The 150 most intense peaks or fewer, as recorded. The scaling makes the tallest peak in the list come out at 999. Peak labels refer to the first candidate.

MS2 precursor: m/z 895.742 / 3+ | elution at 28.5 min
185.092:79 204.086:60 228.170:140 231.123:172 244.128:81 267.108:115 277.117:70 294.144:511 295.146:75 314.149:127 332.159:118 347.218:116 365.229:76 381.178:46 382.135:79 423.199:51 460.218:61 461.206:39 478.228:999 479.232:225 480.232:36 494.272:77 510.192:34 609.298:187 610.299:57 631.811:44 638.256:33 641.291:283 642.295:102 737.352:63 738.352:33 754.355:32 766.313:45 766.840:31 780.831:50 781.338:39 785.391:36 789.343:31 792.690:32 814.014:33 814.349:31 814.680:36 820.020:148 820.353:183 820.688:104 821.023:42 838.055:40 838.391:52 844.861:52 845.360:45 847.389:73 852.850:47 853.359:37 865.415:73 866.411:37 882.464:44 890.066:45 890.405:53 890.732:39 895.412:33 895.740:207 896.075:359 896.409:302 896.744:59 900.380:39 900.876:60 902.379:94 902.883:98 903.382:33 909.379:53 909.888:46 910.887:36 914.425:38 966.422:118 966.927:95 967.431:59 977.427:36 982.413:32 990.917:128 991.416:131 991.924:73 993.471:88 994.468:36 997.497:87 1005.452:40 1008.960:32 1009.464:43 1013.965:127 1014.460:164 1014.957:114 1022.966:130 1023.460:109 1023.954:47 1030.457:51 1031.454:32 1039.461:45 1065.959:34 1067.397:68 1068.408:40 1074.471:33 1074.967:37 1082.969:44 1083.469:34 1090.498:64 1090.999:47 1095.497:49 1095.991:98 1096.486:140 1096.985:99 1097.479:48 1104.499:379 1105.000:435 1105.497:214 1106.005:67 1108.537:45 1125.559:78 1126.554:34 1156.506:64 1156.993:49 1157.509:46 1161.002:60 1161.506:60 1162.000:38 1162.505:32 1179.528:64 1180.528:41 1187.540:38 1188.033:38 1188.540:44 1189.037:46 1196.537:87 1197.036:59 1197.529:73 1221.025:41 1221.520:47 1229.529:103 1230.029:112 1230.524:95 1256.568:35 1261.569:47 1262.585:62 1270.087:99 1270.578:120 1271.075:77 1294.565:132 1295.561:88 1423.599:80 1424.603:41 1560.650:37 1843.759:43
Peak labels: y2 294.144, y3 381.178, y4 478.228, y5 641.291, y7 882.464, y8 997.497, y9 1125.559, y10²⁺ 631.811, y19²⁺ 1161.002, y20²⁺ 1229.529, y20³⁺ 820.020, b2 228.170, b3 365.229, b4 494.272, b5 609.298, b6 737.352, b7 865.415, b8 993.471, b10 1179.528, b11 1294.565, b12 1423.599, b13 1560.650, b13²⁺ 780.831, b14²⁺ 844.861, b15²⁺ 902.379, b16²⁺ 966.422, b17²⁺ 1022.966, b18²⁺ 1104.499, b20²⁺ 1196.537, b21²⁺ 1270.087, y2-NH3 277.117, y4-H2O 460.218, y4-NH3 461.206, y9-NH3 1108.537, y17-NH3²⁺ 1030.457, y20-NH3²⁺ 1221.025, b3-H2O 347.218, b17-H2O²⁺ 1013.965, b18-H2O²⁺ 1095.497, b18-NH3²⁺ 1095.991, b20-H2O²⁺ 1187.540, b21-NH3²⁺ 1261.569, p-NH3³⁺ 890.066, p³⁺ 895.740, int(PS) 185.092, int(DK) 244.128, int(HE) 267.108, int(PSF-H2O) 314.149, int(PSF) 332.159, int(HED) 382.135, int(HEDQ) 510.192, y2+i 295.146, y4+i 479.232, y4+2i 480.232, b5+i 610.299, y5+i 642.295, b6+i 738.352, b13²⁺+i 781.338, y20³⁺+i 820.353, y20³⁺+2i 820.688, y20³⁺+3i 821.023, b14²⁺+i 845.360, b7+i 866.411, p-NH3³⁺+i 890.405, p-NH3³⁺+2i 890.732, p³⁺+i 896.075, p³⁺+2i 896.409, p³⁺+3i 896.744, b15²⁺+i 902.883, b15²⁺+2i 903.382, b16²⁺+i 966.927, b16²⁺+2i 967.431, b8+i 994.468, b17-H2O²⁺+i 1014.460, b17-H2O²⁺+2i 1014.957, b17²⁺+i 1023.460, b17²⁺+2i 1023.954, b18-NH3²⁺+i 1096.486, b18-NH3²⁺+2i 1096.985, b18-NH3²⁺+3i 1097.479, b18²⁺+i 1105.000, b18²⁺+2i 1105.497, b18²⁺+3i 1106.005, y9+i 1126.554, y19²⁺+i 1161.506, y19²⁺+2i 1162.000, y19²⁺+3i 1162.505, b10+i 1180.528, b20-H2O²⁺+i 1188.033, b20-H2O²⁺+2i 1188.540, b20-H2O²⁺+3i 1189.037, b20²⁺+i 1197.036, b20²⁺+2i 1197.529, y20-NH3²⁺+i 1221.520, y20²⁺+i 1230.029, y20²⁺+2i 1230.524, b21²⁺+i 1270.578, b21²⁺+2i 1271.075, b11+i 1295.561, b12+i 1424.603
Assignment: VKHEDQQQGEDEHQDKIYPSFQ
Estimated probability: 0.99
Chemical formula: C115H169N33O42 | Calculated monoisotopic mass: 2684.2103 Da | Intensity explained: 81% | Cleavages seen: 19 of 21 | Protein match: Beta-casein (CSN2, P05814) | Species: Homo sapiens | Stretches of unproven order: V1-K2, G9-E10

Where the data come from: The sample was sourced from Homo sapiens. Which fragmentation method? HCD.